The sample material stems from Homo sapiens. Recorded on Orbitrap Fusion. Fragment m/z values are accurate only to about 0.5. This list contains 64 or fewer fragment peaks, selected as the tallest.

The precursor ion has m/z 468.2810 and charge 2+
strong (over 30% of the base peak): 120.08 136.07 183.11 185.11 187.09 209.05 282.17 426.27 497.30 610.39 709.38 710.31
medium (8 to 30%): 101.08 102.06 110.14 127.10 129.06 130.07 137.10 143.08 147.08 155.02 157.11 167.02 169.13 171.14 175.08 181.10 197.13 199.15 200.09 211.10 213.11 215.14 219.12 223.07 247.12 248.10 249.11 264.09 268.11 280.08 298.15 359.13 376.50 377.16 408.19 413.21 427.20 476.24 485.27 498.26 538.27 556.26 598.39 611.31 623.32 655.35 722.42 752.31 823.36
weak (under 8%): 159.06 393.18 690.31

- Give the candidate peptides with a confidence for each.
  EPVLAQLR[Label:13C(6)15N(4)]
How sure: very high
Also possible: n/a

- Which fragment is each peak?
  - 185.11: y1
- 426.27: y3
- 497.30: y4
- 249.11: y4++
- 610.39: y5
- 709.38: y6
- 209.05: b2-H2O
- 199.15: a2
- 298.15: y2 or a3
- 427.20: y3 isotope
- 498.26: y4 isotope
- 611.31: y5 isotope